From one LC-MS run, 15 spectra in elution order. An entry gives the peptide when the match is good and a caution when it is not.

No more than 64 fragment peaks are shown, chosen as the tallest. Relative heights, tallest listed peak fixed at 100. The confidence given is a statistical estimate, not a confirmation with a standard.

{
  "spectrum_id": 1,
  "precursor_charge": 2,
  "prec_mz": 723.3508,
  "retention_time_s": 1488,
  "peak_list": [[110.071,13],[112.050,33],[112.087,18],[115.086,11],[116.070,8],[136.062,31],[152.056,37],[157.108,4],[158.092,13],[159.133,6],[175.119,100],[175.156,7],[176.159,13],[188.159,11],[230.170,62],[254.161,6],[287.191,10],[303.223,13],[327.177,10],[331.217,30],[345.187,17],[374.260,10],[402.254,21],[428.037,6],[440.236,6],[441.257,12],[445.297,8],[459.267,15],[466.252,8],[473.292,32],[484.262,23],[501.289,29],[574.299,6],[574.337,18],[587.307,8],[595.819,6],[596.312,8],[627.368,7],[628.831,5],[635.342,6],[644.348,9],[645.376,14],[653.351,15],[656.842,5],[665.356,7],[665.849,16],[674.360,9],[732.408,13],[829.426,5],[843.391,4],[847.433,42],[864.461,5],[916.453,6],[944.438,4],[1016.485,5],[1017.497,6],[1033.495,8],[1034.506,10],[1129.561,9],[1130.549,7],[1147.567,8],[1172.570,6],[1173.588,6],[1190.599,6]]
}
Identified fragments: 175.119 = y1 +R, 331.217 = b1 +(+229.16)-T, 402.254 = b2 +A, 473.292 = b3 +A, 574.337 = b4 +T, 645.376 = b5 +A, 732.408 = b6 +S, 847.433 = b7 +D, 157.108 = y1-18, 158.092 = y1-17, 501.289 = y4-98, 627.368 = b5-18, 829.426 = b7-18, 916.453 = b8-18, 1017.497 = b9-98, 587.307 = b10-98(2+), 303.223 = a1, 374.260 = a2, 445.297 = a3, 674.360 = p-98(2+), 112.087 = immonium R-17, 230.170 = tag ion
Sequences that fit:
* (+229.16)-TAATASDST(+79.97)RR (prob. 55%)
* (+229.16)-TAATASDS(+79.97)TRR (prob. 40%)
Protein: NEDD8-conjugating enzyme UBE2F (UBE2F, Q969M7)

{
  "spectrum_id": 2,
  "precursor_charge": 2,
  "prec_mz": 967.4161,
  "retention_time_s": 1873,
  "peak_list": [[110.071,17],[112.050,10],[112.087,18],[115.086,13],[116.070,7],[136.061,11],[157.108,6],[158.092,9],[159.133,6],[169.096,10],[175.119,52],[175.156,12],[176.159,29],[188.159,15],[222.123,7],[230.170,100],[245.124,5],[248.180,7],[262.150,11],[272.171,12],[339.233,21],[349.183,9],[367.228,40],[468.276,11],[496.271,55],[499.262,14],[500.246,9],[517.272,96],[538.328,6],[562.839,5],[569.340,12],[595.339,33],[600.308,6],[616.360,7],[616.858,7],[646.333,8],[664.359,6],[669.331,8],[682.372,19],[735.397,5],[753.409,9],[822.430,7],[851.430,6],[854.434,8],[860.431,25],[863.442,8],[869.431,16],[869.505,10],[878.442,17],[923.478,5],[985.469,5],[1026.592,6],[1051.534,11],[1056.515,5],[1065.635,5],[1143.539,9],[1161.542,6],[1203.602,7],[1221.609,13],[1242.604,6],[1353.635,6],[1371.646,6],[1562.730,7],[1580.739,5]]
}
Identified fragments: 175.119 = y1 +R, 262.150 = y2 +S, 349.183 = y3 +S, 517.272 = y5 +PA, 367.228 = b1 +(+229.16)-H, 496.271 = b2 +E, 595.339 = b3 +V, 682.372 = b4 +S, 753.409 = b5 +A, 157.108 = y1-18, 158.092 = y1-17, 245.124 = y2-17, 499.262 = y5-18, 500.246 = y5-17, 600.308 = y6-98, 664.359 = b4-18, 735.397 = b5-18, 822.430 = b6-98, 923.478 = b7-98, 1051.534 = b8-98, 339.233 = a1, 468.276 = a2, 169.096 = int. PA, 110.071 = immonium H, 112.087 = immonium R-17, 230.170 = tag ion
Sequences that fit:
* (+229.16)-HEVSAS(+79.97)TQST(+79.97)PASSR (prob. 35%)
* (+229.16)-HEVSAST(+79.97)QST(+79.97)PASSR (prob. 35%)
* (+229.16)-HEVSASTQS(+79.97)T(+79.97)PASSR (prob. 25%)
Protein: Spectrin beta chain, non-erythrocytic 1 (SPTBN1, Q01082)

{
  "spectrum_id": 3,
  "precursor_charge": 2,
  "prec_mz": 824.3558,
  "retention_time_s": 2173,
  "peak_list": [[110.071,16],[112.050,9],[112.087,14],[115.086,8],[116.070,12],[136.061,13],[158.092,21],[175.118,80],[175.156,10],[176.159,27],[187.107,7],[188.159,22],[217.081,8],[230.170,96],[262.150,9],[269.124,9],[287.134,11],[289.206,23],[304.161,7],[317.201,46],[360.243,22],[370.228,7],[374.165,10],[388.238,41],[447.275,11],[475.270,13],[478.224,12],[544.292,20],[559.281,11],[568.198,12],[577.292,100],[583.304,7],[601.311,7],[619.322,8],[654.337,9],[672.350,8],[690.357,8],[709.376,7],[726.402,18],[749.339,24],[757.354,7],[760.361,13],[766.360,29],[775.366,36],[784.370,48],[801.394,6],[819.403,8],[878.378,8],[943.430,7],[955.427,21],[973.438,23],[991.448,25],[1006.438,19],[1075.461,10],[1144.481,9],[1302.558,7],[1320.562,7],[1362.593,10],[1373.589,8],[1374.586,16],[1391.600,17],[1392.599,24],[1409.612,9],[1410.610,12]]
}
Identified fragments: 175.118 = y1 +R, 304.161 = y2 +E, 478.224 = y4 +SS, 577.292 = y5 +V, 749.339 = y7 +GD, 878.378 = y8 +E, 1006.438 = y10 +GA, 317.201 = b1 +(+229.16)-S, 388.238 = b2 +A, 475.270 = b3 +S, 158.092 = y1-17, 287.134 = y2-17, 374.165 = y3-17, 559.281 = y5-18, 1075.461 = y11-98, 370.228 = b2-18, 544.292 = b4-98, 601.311 = b5-98, 672.350 = b6-98, 801.394 = b7-98, 973.438 = b9-98, 289.206 = a1, 360.243 = a2, 447.275 = a3, 775.366 = p-98(2+), 187.107 = int. VS, 217.081 = int. SE, 112.087 = immonium R-17, 230.170 = tag ion
Sequences that fit:
* (+229.16)-SASS(+79.97)GAEGDVSSER (prob. 99%)
Monoisotopic mass: 1646.6988 Da | Intensity explained: 59% | Protein: D-aminoacyl-tRNA deacylase 1 (DTD1, Q8TEA8) | Residues the ladder does not order: G5-A6, G8-D9

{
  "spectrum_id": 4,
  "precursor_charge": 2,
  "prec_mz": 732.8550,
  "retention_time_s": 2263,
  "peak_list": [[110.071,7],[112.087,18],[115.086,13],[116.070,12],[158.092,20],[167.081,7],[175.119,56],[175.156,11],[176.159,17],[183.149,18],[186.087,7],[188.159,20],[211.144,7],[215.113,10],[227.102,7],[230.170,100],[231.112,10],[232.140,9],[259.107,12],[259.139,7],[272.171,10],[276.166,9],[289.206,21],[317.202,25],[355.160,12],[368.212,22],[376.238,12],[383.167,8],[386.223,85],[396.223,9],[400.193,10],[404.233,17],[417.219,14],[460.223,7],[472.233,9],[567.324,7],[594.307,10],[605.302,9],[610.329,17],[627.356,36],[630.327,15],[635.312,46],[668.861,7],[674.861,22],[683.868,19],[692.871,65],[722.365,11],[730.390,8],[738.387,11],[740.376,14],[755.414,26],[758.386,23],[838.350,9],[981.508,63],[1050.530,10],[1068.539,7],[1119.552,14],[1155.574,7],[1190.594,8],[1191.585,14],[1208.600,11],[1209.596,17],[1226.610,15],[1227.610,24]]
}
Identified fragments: 175.119 = y1 +R, 232.140 = y2 +G, 417.219 = y4 +GQ, 627.356 = y6 +PI, 755.414 = y7 +Q, 981.508 = y9 +PE, 317.202 = b1 +(+229.16)-S, 838.350 = b5, 158.092 = y1-17, 215.113 = y2-17, 400.193 = y4-17, 610.329 = y6-17, 738.387 = y7-17, 1050.530 = y10-98, 386.223 = b2-98, 740.376 = b5-98, 289.206 = a1, 683.868 = p-98(2+), 355.160 = int. PEQ, 396.223 = int. QPIG, 112.087 = immonium R-17, 230.170 = tag ion
Sequences that fit:
* (+229.16)-SS(+79.97)PEQPIGQGR (prob. 98%)
Monoisotopic mass: 1463.6973 Da | Intensity explained: 50% | Protein: Integrator complex subunit 1 (INTS1, Q8N201) | Residues the ladder does not order: P3-E4, P6-I7, G8-Q9

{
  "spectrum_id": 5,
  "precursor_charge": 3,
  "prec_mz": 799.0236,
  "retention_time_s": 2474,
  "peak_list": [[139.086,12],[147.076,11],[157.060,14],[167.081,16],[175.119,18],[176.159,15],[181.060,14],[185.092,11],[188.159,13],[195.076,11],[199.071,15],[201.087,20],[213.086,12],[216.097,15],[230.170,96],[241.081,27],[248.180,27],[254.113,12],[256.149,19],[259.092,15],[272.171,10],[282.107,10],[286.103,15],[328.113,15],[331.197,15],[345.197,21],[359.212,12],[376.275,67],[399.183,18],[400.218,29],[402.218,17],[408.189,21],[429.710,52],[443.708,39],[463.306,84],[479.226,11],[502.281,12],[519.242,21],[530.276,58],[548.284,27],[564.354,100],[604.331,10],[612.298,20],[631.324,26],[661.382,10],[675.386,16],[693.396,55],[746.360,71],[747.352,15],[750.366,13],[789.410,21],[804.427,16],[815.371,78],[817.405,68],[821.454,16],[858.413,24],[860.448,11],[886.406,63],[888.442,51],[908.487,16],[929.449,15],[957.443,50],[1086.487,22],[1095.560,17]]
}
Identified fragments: 376.275 = y1 +K(+229.16), 463.306 = y2 +S, 564.354 = y3 +T, 693.396 = y4 +E, 821.454 = y5 +Q, 908.487 = y6 +S, 345.197 = b1 +(+229.16)-D, 402.218 = b2 +G, 530.276 = b3 +Q, 631.324 = b4 +T, 675.386 = y4-18, 804.427 = y5-17, 815.371 = b6-98, 886.406 = b7-98, 957.443 = b8-98, 1086.487 = b9-98, 502.281 = a3, 201.087 = int. AE, 216.097 = int. SQ, 241.081 = int. EE-18, 259.092 = int. EE, 230.170 = tag ion
Sequences that fit:
* (+229.16)-DGQTDS(+79.97)AAEESSSQETSK(+229.16) (prob. 99%)
Monoisotopic mass: 2394.0477 Da | Intensity explained: 51% | Protein: Peregrin (BRPF1, P55201) | Residues the ladder does not order: D5-S12

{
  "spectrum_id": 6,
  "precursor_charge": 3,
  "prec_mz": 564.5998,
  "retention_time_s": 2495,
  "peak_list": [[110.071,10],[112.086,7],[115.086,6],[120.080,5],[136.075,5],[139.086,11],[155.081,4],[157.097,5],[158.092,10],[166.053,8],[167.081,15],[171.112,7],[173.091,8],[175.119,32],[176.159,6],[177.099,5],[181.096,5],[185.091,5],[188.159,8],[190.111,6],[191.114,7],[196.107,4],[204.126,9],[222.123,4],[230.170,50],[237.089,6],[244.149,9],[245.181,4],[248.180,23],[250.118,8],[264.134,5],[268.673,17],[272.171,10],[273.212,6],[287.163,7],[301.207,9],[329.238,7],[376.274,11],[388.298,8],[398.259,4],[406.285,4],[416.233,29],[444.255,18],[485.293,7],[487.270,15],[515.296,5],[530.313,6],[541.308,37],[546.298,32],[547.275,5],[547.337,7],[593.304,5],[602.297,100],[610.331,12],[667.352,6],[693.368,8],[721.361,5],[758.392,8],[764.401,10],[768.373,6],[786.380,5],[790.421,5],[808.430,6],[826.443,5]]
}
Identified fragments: 175.119 = y1 +R, 444.255 = y4 +PTA, 541.308 = y5 +P, 301.207 = b1 +(+229.16)-A, 416.233 = b2 +D, 487.270 = b3 +A, 602.297 = b4 +D, 786.380 = b6 +PS, 158.092 = y1-17, 610.331 = y6-98, 808.430 = y8-98, 768.373 = b6-18, 273.212 = a1, 112.086 = immonium R-17, 230.170 = tag ion
Sequences that fit:
* (+229.16)-ADADPSPTS(+79.97)PPTAR (prob. 85%)
* (+229.16)-ADADPS(+79.97)PTSPPTAR (prob. 10%)
Monoisotopic mass: 1690.7766 Da | Intensity explained: 47% | Protein: Uridine-cytidine kinase-like 1 (UCKL1, Q9NWZ5) | Residues the ladder does not order: P5-S6, P7-S9, P11-A13

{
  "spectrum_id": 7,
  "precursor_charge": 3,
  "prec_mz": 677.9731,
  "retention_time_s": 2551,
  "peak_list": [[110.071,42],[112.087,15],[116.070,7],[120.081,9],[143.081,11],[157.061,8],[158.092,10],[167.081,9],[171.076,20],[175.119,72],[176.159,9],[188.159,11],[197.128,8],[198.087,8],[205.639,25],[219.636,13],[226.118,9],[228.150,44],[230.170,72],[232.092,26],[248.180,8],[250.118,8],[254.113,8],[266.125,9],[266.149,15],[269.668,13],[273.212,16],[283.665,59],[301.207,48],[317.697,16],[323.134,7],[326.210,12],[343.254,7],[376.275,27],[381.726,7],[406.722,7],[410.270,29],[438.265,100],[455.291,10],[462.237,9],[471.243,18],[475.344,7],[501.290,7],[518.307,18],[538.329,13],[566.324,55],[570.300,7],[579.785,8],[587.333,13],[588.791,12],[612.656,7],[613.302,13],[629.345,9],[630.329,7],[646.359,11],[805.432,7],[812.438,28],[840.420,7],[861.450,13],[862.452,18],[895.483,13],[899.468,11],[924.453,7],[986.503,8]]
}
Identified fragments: 175.119 = y1 +R, 301.207 = b1 +(+229.16)-A, 438.265 = b2 +H, 219.636 = b2(2+), 566.324 = b3 +Q, 283.665 = b3(2+), 895.483 = b6 +ITD, 158.092 = y1-17, 501.290 = y4-98, 630.329 = y5-98, 381.726 = b5-18(2+), 273.212 = a1, 410.270 = a2, 538.329 = a3, 266.125 = int. HQ, 110.071 = immonium H, 112.087 = immonium R-17, 230.170 = tag ion
Sequences that fit:
* (+229.16)-AHQITDES(+79.97)LES(+79.97)TRR (prob. 40%)
* (+229.16)-AHQITDES(+79.97)LEST(+79.97)RR (prob. 25%)
* (+229.16)-AHQIT(+79.97)DESLES(+79.97)TRR (prob. 10%)
* (+229.16)-AHQIT(+79.97)DESLEST(+79.97)RR (prob. 5%)
Protein: Synaptosomal-associated protein 23 (SNAP23, O00161)

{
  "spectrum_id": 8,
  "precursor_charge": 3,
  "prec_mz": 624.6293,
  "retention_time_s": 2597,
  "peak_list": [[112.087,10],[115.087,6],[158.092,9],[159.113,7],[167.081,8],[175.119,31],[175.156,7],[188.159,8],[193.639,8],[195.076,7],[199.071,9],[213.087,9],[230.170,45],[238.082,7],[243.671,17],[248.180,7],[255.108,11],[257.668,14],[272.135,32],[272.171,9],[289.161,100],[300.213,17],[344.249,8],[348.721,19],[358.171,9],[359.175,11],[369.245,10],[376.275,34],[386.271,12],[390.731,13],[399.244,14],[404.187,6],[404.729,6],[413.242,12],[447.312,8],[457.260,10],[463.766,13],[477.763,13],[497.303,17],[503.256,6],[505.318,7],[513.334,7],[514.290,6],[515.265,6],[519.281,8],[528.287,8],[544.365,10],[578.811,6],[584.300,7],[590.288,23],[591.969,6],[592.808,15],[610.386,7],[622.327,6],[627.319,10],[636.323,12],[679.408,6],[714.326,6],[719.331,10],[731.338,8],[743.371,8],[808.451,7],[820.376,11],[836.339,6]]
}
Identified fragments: 175.119 = y1 +R, 289.161 = y2 +N, 404.187 = y3 +D, 503.256 = y4 +V, 590.288 = y5 +S, 719.331 = y6 +E, 820.376 = y7 +T, 386.271 = b1 +(+229.16)-R, 193.639 = b1(2+), 257.668 = b2(2+) +Q, 158.092 = y1-17, 272.135 = y2-17, 497.303 = b2-17, 610.386 = b3-17, 348.721 = b4-98(2+), 413.242 = b5-98(2+), 477.763 = b6-98(2+), 528.287 = b7-98(2+), 592.808 = b8-98(2+), 636.323 = b9-98(2+), 743.371 = b11-98(2+), 591.969 = p-98(3+), 112.087 = immonium R-17, 230.170 = tag ion
Sequences that fit:
* (+229.16)-RQIS(+79.97)EETESVDNR (prob. 99%)
Monoisotopic mass: 1870.8625 Da | Intensity explained: 54% | Protein: E3 ubiquitin-protein ligase NEDD4 (NEDD4, P46934) | Residues the ladder does not order: I3-E6

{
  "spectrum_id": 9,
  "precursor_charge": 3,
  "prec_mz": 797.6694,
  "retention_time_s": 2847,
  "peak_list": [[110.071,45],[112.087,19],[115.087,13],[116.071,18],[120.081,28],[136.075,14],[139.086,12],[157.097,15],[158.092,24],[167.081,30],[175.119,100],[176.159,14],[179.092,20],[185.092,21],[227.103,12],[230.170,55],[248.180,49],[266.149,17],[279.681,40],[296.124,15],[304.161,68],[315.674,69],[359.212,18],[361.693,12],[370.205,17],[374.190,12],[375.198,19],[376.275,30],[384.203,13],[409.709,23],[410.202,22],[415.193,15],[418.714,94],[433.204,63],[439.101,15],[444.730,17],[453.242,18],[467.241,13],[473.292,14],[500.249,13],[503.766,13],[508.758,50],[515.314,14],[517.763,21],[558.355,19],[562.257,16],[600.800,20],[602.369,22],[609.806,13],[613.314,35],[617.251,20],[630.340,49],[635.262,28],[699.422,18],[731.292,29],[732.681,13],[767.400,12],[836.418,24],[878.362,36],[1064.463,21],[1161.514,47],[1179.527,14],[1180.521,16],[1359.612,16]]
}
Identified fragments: 175.119 = y1 +R, 304.161 = y2 +E, 433.204 = y3 +E, 359.212 = b1 +(+229.16)-E, 515.314 = b2 +R, 630.340 = b3 +D, 315.674 = b3(2+), 767.400 = b4 +H, 384.203 = b4(2+), 158.092 = y1-17, 415.193 = y3-18, 617.251 = y5-98, 731.292 = y6-98, 878.362 = y7-98, 1064.463 = y9-98, 1161.514 = y10-98, 1359.612 = y12-98, 613.314 = b3-17, 375.198 = b4-18(2+), 836.418 = b5-98, 418.714 = b5-98(2+), 467.241 = b6-98(2+), 517.763 = b7-98(2+), 609.806 = b9-98(2+), 157.097 = int. PS-28, 167.081 = int. PS-18, 185.092 = int. PS, 110.071 = immonium H, 112.087 = immonium R-17, 120.081 = immonium F, 230.170 = tag ion
Sequences that fit:
* (+229.16)-ERDHS(+79.97)PTPSVFNS(+79.97)DEER (prob. 99%)
Monoisotopic mass: 2389.9780 Da | Intensity explained: 62% | Protein: Pre-mRNA 3'-end-processing factor FIP1 (FIP1L1, Q6UN15) | Residues the ladder does not order: S5-D14

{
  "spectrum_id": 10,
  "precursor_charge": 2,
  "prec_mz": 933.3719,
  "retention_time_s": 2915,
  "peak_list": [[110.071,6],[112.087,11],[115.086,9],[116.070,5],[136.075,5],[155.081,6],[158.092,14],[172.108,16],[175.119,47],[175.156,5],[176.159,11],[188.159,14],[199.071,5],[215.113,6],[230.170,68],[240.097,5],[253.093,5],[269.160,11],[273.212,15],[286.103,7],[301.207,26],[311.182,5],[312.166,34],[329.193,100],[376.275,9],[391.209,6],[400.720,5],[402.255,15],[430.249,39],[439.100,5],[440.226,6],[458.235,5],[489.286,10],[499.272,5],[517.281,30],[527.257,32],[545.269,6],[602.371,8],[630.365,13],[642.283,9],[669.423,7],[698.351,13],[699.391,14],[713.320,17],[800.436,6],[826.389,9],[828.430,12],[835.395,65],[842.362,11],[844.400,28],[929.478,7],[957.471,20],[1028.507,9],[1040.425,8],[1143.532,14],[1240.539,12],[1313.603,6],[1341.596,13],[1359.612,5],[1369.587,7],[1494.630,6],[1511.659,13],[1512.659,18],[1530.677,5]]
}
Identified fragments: 175.119 = y1 +R, 329.193 = y3 +PG, 458.235 = y4 +E, 301.207 = b1 +(+229.16)-A, 430.249 = b2 +E, 517.281 = b3 +S, 630.365 = b4 +I, 158.092 = y1-17, 215.113 = y2-17, 311.182 = y3-18, 312.166 = y3-17, 440.226 = y4-18, 527.257 = y5-98, 642.283 = y6-98, 713.320 = y7-98, 842.362 = y8-98, 499.272 = b3-18, 699.391 = b5-98, 828.430 = b6-98, 957.471 = b7-98, 1028.507 = b8-98, 1143.532 = b9-98, 273.212 = a1, 402.255 = a2, 489.286 = a3, 602.371 = a4, 155.081 = int. PG, 112.087 = immonium R-17, 230.170 = tag ion
Sequences that fit:
* (+229.16)-AESIS(+79.97)EEADS(+79.97)EPGR (prob. 99%)
Monoisotopic mass: 1864.7332 Da | Intensity explained: 63% | Protein: Bromodomain and WD repeat-containing protein 1 (BRWD1, Q9NSI6) | Residues the ladder does not order: S5-S10, P12-G13

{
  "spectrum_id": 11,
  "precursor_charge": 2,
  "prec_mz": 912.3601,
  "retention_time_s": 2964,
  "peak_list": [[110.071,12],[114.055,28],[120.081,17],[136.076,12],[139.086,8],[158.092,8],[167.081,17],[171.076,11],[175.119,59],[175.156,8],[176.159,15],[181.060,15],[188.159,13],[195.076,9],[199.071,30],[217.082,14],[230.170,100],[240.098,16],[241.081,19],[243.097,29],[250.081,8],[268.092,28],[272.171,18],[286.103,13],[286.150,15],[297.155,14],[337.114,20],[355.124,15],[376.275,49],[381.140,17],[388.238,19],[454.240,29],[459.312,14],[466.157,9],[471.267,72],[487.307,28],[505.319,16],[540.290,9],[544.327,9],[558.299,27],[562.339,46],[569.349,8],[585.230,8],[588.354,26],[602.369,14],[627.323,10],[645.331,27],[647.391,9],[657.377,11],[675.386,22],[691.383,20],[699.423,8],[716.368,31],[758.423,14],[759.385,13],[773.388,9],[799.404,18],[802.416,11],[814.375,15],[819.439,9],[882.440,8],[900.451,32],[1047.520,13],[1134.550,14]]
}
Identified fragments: 175.119 = y1 +R, 471.267 = y4 +PAQ, 558.299 = y5 +S, 645.331 = y6 +S, 716.368 = y7 +A, 114.055 = b1 +(+42.01)-A, 243.097 = b2 +E, 158.092 = y1-17, 286.150 = y2-17, 454.240 = y4-17, 540.290 = y5-18, 627.323 = y6-18, 799.404 = y8-64, 900.451 = y9-64, 1047.520 = y10-64, 297.155 = int. PAQ, 120.081 = immonium F
Sequences that fit:
* (+42.01)-AESSES(+79.97)FTM(+15.99)ASSPAQR (prob. 55%)
* (+42.01)-AESSESFT(+79.97)M(+15.99)ASSPAQR (prob. 20%)
* (+42.01)-AESS(+79.97)ESFTM(+15.99)ASSPAQR (prob. 15%)
* other (prob. 10%)
Protein: DNA replication licensing factor MCM2 (MCM2, P49736)

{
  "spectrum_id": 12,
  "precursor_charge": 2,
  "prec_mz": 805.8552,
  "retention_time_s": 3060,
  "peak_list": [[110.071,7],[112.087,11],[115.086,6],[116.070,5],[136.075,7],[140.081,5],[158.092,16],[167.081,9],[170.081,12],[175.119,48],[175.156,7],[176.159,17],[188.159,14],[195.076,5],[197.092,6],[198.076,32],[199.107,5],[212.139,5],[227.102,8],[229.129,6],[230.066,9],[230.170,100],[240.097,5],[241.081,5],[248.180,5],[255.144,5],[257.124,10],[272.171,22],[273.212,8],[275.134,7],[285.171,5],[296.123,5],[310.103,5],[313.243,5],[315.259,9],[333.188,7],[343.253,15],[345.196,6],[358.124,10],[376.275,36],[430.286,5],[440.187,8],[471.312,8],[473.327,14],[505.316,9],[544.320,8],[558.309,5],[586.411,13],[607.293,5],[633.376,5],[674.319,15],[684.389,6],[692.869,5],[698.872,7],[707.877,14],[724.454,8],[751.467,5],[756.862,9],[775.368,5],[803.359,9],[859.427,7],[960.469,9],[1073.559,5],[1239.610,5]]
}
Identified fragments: 175.119 = y1 +R, 333.188 = y3 +SA, 343.253 = b1 +(+229.16)-L, 471.312 = b2 +Q, 158.092 = y1-17, 229.129 = y2-17, 684.389 = b5-98, 315.259 = a1, 756.862 = p-98(2+), 112.087 = immonium R-17, 230.170 = tag ion
Sequences that fit:
* (+229.16)-LQGS(+79.97)SLS(+79.97)SESAR (prob. 20%)
* (+229.16)-LQGSS(+79.97)LS(+79.97)SESAR (prob. 20%)
* (+229.16)-LQGS(+79.97)SLSS(+79.97)ESAR (prob. 15%)
* (+229.16)-LQGSS(+79.97)LSS(+79.97)ESAR (prob. 15%)
* other (prob. 30%)

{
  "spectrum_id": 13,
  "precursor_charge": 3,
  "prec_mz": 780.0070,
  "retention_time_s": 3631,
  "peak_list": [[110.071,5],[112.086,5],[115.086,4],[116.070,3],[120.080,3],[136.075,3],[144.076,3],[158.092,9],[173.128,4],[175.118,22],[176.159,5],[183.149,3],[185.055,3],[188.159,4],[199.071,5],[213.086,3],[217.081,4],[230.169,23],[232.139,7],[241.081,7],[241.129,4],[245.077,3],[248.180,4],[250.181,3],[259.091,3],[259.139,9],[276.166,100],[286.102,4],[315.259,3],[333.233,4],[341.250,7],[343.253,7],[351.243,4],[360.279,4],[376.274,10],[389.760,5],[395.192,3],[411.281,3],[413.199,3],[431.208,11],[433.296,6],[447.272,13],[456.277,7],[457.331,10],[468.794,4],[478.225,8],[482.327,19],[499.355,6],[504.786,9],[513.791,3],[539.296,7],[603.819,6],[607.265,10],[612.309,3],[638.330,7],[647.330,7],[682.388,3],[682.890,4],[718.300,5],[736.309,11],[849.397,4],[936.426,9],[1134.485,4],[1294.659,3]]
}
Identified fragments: 175.118 = y1 +R, 276.166 = y2 +T, 478.225 = y4 +SD, 607.265 = y5 +E, 736.309 = y6 +E, 849.397 = y7 +I, 936.426 = y8 +S, 343.253 = b1 +(+229.16)-L, 499.355 = b2 +R, 250.181 = b2(2+), 158.092 = y1-17, 259.139 = y2-17, 718.300 = y6-18, 1134.485 = y10-98, 482.327 = b2-17, 389.760 = b5-98(2+), 447.272 = b6-98(2+), 504.786 = b7-98(2+), 315.259 = a1, 199.071 = int. ES-18, 217.081 = int. ES, 241.081 = int. EE-18, 259.091 = int. EE, 112.086 = immonium R-17, 230.169 = tag ion
Sequences that fit:
* (+229.16)-LRPIS(+79.97)DDS(+79.97)ESIEESDTR (prob. 95%)
Monoisotopic mass: 2336.9977 Da | Intensity explained: 62% | Protein: Centromere protein U (CENPU, Q71F23) | Residues the ladder does not order: P3-E9, S14-D15

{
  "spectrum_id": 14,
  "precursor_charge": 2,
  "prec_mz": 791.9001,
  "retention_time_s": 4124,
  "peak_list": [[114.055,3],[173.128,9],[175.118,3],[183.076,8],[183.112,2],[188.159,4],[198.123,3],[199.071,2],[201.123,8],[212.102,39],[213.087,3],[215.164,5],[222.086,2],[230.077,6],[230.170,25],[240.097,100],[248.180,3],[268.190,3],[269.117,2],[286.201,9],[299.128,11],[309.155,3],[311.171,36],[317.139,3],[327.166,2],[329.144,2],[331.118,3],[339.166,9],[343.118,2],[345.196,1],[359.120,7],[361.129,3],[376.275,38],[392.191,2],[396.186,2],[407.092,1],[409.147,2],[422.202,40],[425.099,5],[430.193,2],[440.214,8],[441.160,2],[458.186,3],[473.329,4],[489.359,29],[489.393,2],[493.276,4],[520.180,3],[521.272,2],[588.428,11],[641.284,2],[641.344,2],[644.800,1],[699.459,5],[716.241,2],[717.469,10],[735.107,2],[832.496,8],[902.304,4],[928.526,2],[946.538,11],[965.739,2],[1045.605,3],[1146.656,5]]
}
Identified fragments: 376.275 = y1 +K(+229.16), 489.359 = y2 +I, 588.428 = y3 +V, 717.469 = y4 +E, 832.496 = y5 +D, 946.538 = y6 +N, 1045.605 = y7 +V, 1146.656 = y8 +T, 114.055 = b1 +(+42.01)-A, 699.459 = y4-18, 928.526 = y6-18, 183.076 = b2-98, 240.097 = b3-98, 339.166 = b4-98, 440.214 = b5-98, 520.180 = b5-18, 173.128 = int. VT-28, 183.112 = int. VT-18, 201.123 = int. VT, 230.077 = int. ND, 329.144 = int. VND, 359.120 = int. NDE, 430.193 = int. TVND, 458.186 = int. VNDE, 230.170 = tag ion
Sequences that fit:
* (+42.01)-AS(+79.97)GVTVNDEVIK(+229.16) (prob. 99%)
Monoisotopic mass: 1581.7854 Da | Intensity explained: 59% | Protein: Cofilin-2 (CFL2, Q9Y281) | Residues the ladder does not order: S2-V4

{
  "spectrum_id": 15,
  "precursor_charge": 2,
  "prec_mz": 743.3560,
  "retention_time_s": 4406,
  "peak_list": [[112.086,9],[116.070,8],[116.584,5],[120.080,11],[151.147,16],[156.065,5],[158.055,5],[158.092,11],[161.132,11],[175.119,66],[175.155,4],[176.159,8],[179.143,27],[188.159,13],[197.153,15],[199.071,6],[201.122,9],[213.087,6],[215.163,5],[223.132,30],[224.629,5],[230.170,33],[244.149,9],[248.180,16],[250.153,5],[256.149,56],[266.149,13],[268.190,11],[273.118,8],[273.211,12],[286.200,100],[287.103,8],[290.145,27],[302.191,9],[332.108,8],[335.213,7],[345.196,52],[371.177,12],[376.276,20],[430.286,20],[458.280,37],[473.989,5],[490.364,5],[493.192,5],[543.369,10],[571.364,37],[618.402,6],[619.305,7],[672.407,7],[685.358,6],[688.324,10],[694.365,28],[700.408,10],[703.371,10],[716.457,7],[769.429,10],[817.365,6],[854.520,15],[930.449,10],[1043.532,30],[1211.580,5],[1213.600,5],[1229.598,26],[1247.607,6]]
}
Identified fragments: 175.119 = y1 +R, 290.145 = y2 +D, 619.305 = y5 +LSE, 345.196 = b1 +(+229.16)-D, 458.280 = b2 +L, 571.364 = b3 +I, 700.408 = b4 +E, 158.092 = y1-17, 273.118 = y2-17, 688.324 = y6-98, 817.365 = y7-98, 930.449 = y8-98, 1043.532 = y9-98, 769.429 = b5-98, 430.286 = a2, 543.369 = a3, 672.407 = a4, 694.365 = p-98(2+), 332.108 = int. SED, 112.086 = immonium R-17, 230.170 = tag ion
Sequences that fit:
* (+229.16)-DLIES(+79.97)LSEDR (prob. 95%)
Monoisotopic mass: 1484.6963 Da | Intensity explained: 43% | Protein: RB1-inducible coiled-coil protein 1 (RB1CC1, Q8TDY2) | Residues the ladder does not order: L6-E8

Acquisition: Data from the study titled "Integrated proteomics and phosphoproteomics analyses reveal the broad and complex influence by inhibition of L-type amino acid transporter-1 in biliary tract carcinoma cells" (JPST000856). The sample was sourced from Homo sapiens. Recorded for this sample: strain: KKU-100; material: biliary tract cancer cells; extract: IMAC phosphopeptide enrichment. The proteins underwent trypsin digestion. The spectra were recorded on Q Exactive.